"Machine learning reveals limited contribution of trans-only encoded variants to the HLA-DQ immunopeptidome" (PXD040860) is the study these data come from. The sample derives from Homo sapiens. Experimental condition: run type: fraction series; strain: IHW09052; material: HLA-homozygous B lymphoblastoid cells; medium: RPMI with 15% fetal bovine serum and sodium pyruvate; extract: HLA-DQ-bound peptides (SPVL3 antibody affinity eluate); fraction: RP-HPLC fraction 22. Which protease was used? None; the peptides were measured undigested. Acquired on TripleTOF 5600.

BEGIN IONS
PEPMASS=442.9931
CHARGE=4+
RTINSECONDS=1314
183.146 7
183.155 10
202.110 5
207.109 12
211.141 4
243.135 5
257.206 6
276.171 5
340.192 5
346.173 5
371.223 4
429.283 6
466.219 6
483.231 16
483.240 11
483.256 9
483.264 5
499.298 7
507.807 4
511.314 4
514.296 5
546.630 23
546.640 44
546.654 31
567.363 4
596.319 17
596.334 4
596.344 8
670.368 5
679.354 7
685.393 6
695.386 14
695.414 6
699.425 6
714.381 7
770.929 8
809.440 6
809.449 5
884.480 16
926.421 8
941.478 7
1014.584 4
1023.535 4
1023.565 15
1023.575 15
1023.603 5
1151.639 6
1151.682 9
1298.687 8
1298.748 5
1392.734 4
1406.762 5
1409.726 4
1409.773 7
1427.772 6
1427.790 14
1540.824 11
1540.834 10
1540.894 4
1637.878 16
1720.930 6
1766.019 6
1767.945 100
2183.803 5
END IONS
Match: MPLEFKTLNVLHNRG (confidence 99%)
Elemental formula: C79H129N23O21S
Calculated mass: 1767.9454 Da
Explained intensity: 27%
Cleavages seen: 10 of 14
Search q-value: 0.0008
Source protein: CMP-N-acetylneuraminate-poly-alpha-2,8-sialyltransferase (ST8SIA4, Q92187)
Order taken from the database: T7-L8, H12-G15
Fragment ions: y14+++ 546.640, y5+ 596.319, y9+ 1023.565, y6+ 695.386, y4+ 483.240, y13+ 1540.834, y10+ 1151.682, y13++ 770.929, y12-H2O+ 1409.773, y12++ 714.381, y4-NH3+ 466.219, y7+ 809.440, y12+ 1427.772, y13+++ 514.296, y11+ 1298.748, b12-NH3+ 1406.762